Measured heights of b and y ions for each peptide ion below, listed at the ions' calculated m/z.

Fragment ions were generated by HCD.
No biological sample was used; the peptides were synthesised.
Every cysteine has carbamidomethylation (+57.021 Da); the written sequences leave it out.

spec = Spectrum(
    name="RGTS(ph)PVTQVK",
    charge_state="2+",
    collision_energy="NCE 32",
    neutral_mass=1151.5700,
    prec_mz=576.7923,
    peak_mz=np.array([147.113, 214.130, 246.181, 339.652, 374.240, 390.176, 475.287, 482.176, 671.409, 678.297, 907.403, 1006.472]),
    y=np.array([100, 9, 49, 12, 11, 19, 44, 9, 79, 44, 33, 31]),
    ann=["y1", "b2", "y2", "b6(2+)", "y3", "b7(2+)", "y4", "b4", "y6", "b6", "b8", "b9"]
)

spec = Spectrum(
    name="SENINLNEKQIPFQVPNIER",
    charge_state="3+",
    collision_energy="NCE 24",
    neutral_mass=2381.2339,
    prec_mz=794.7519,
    peak_mz=np.array([175.119, 217.082, 304.162, 314.674, 331.125, 364.208, 428.238, 444.209, 521.762, 531.289, 550.298, 558.252, 585.791, 606.840, 628.341, 642.333, 671.336, 690.859, 727.410, 734.917, 764.394, 785.379, 799.438, 828.423, 855.468, 856.460, 877.957, 913.002, 914.421, 970.023, 1002.537, 1026.565, 1042.516, 1083.587, 1099.589, 1170.575, 1212.674, 1283.659, 1340.732, 1527.780]),
    y=np.array([3, 11, 2, 7, 19, 2, 1, 11, 1, 3, 89, 4, 30, 5, 88, 15, 8, 2, 20, 4, 2, 2, 3, 6, 19, 23, 8, 12, 3, 32, 11, 7, 5, 10, 100, 21, 2, 37, 1, 1]),
    ann=["y1", "b2", "y2", "y5(2+)", "b3", "y6(2+)", "y7(2+)", "b4", "b9(2+)", "y4", "y9(2+)", "b5", "b10(2+)", "y10(2+)", "y5", "b11(2+)", "b6", "b12(2+)", "y6", "y12(2+)", "b13(2+)", "b7", "y13(2+)", "b14(2+)", "y7", "y14(2+)", "b15(2+)", "y15(2+)", "b8", "y16(2+)", "y8", "y17(2+)", "b9", "y18(2+)", "y9", "b10", "y10", "b11", "y11", "b13"]
)

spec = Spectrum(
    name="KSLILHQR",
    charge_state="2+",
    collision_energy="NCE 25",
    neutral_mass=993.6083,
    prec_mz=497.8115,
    peak_mz=np.array([175.119, 216.134, 303.178, 329.218, 390.248, 433.764, 440.236, 442.302, 553.320, 555.386, 666.405, 692.445, 779.489, 820.504, 866.521]),
    y=np.array([12, 11, 11, 13, 17, 69, 48, 25, 68, 16, 48, 12, 47, 5, 100]),
    ann=["y1", "b2", "y2", "b3", "y6(2+)", "y7(2+)", "y3", "b4", "y4", "b5", "y5", "b6", "y6", "b7", "y7"]
)

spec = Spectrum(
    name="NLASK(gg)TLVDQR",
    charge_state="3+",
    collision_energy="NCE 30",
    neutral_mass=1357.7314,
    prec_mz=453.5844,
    peak_mz=np.array([175.119, 228.134, 259.140, 299.171, 303.178, 365.198, 386.203, 418.204, 421.740, 487.275, 517.273, 528.788, 530.791, 566.309, 622.852, 628.341, 630.357, 729.389, 731.405, 973.543, 1060.575]),
    y=np.array([10, 25, 5, 9, 100, 4, 3, 49, 1, 11, 68, 4, 11, 11, 2, 8, 38, 4, 52, 4, 2]),
    ann=["y1", "b2", "y4(2+)", "b3", "y2", "b6(2+)", "b4", "y3", "b7(2+)", "y7(2+)", "y4", "b9(2+)", "y8(2+)", "y9(2+)", "y10(2+)", "b5", "y5", "b6", "y6", "y7", "y8"]
)

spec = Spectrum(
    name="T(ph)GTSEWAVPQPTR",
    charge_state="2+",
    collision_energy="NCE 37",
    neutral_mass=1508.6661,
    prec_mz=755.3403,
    peak_mz=np.array([175.119, 340.090, 373.219, 501.278, 598.331, 697.399, 768.436, 954.516, 1083.558, 1170.590, 1328.659]),
    y=np.array([6, 2, 13, 2, 100, 24, 37, 37, 10, 14, 1]),
    ann=["y1", "b3", "y3", "y4", "y5", "y6", "y7", "y8", "y9", "y10", "y12"]
)

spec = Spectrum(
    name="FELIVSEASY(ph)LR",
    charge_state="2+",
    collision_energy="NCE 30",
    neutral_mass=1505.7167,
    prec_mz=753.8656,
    peak_mz=np.array([175.119, 277.118, 288.203, 390.202, 503.286, 559.268, 618.265, 689.302, 818.344, 905.376, 1004.445, 1117.529, 1230.613]),
    y=np.array([15, 88, 4, 67, 16, 3, 14, 34, 16, 100, 100, 32, 18]),
    ann=["y1", "b2", "y2", "b3", "b4", "y9(2+)", "y4", "y5", "y6", "y7", "y8", "y9", "y10"]
)

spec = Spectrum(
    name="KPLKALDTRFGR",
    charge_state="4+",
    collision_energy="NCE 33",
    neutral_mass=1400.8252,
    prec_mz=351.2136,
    peak_mz=np.array([175.119, 226.155, 232.140, 268.159, 318.682, 339.239, 376.196, 379.209, 425.251, 432.738, 468.257, 532.304, 588.846, 636.358]),
    y=np.array([7, 2, 2, 1, 100, 4, 13, 7, 4, 11, 25, 32, 17, 2]),
    ann=["y1", "b2", "y2", "y4(2+)", "y5(2+)", "b3", "y6(2+)", "y3", "y11(3+)", "y7(2+)", "y8(2+)", "y9(2+)", "y10(2+)", "y5"]
)

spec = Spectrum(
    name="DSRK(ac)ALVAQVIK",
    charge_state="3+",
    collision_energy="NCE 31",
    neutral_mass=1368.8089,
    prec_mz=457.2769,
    peak_mz=np.array([147.113, 260.197, 265.140, 279.684, 300.659, 329.218, 357.201, 359.167, 359.265, 406.735, 442.253, 487.324, 529.273, 558.361, 600.310, 627.898, 657.429, 713.394, 770.513, 812.462]),
    y=np.array([16, 22, 7, 1, 28, 2, 12, 5, 17, 2, 2, 13, 17, 100, 91, 2, 75, 83, 18, 8]),
    ann=["y1", "y2", "b4(2+)", "y5(2+)", "b5(2+)", "y6(2+)", "b6(2+)", "b3", "y3", "b7(2+)", "b8(2+)", "y4", "b4", "y5", "b5", "y11(2+)", "y6", "b6", "y7", "b7"]
)

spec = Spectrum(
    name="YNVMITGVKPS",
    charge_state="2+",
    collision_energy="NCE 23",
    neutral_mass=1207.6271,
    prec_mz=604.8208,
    peak_mz=np.array([203.103, 331.198, 430.266, 487.287, 503.773, 508.222, 552.299, 588.335, 621.307, 701.419, 722.354, 779.376, 878.444, 1006.539]),
    y=np.array([100, 88, 4, 24, 2, 20, 6, 45, 20, 24, 9, 4, 41, 14]),
    ann=["y2", "y3", "y4", "y5", "b9(2+)", "b4", "b10(2+)", "y6", "b5", "y7", "b6", "b7", "b8", "b9"]
)

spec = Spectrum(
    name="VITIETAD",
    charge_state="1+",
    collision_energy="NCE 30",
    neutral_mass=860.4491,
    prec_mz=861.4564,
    peak_mz=np.array([205.082, 213.160, 306.130, 314.207, 427.292, 435.172, 548.256, 556.334, 649.304, 657.382]),
    y=np.array([12, 38, 15, 100, 14, 10, 4, 10, 2, 4]),
    ann=["y2", "b2", "y3", "b3", "b4", "y4", "y5", "b5", "y6", "b6"]
)

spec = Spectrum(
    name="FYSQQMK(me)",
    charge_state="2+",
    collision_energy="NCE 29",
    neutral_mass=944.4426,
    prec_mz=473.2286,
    peak_mz=np.array([161.128, 292.169, 311.139, 399.694, 420.228, 548.286, 635.318, 798.381]),
    y=np.array([3, 5, 6, 1, 5, 7, 100, 29]),
    ann=["y1", "y2", "b2", "y6(2+)", "y3", "y4", "y5", "y6"]
)

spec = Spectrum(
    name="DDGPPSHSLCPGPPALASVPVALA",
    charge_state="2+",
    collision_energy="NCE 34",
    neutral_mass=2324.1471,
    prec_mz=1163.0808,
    peak_mz=np.array([203.139, 274.176, 373.245, 385.135, 470.297, 482.188, 569.366, 610.754, 659.280, 706.279, 707.806, 743.325, 793.311, 799.867, 835.386, 878.902, 906.395, 928.436, 1066.426, 1105.662, 1220.500, 1259.736, 1317.553, 1485.643]),
    y=np.array([4, 11, 2, 3, 100, 1, 5, 11, 17, 8, 8, 29, 8, 16, 11, 4, 14, 2, 46, 2, 16, 2, 1, 2]),
    ann=["y2", "y3", "y4", "b4", "y5", "b5", "y6", "b12(2+)", "b13(2+)", "b7", "b14(2+)", "b15(2+)", "b8", "b16(2+)", "b17(2+)", "b18(2+)", "b9", "b19(2+)", "b10", "y12", "b12", "y14", "b13", "b15"]
)

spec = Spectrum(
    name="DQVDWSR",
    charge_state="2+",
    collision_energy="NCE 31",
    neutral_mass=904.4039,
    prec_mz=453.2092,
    peak_mz=np.array([175.119, 244.093, 262.151, 343.161, 448.230, 563.257, 662.326]),
    y=np.array([28, 73, 23, 3, 67, 80, 100]),
    ann=["y1", "b2", "y2", "b3", "y3", "y4", "y5"]
)

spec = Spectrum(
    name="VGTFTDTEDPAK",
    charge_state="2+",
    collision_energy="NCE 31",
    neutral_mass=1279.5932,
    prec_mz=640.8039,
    peak_mz=np.array([147.113, 157.097, 218.150, 258.145, 315.203, 405.213, 430.230, 506.261, 512.235, 559.272, 562.759, 621.288, 660.320, 775.347, 876.395, 966.405, 1023.463, 1124.511, 1181.532]),
    y=np.array([15, 19, 6, 29, 100, 2, 16, 1, 5, 8, 1, 1, 25, 42, 89, 2, 32, 8, 24]),
    ann=["y1", "b2", "y2", "b3", "y3", "b4", "y4", "b5", "y9(2+)", "y5", "y10(2+)", "b6", "y6", "y7", "y8", "b9", "y9", "y10", "y11"]
)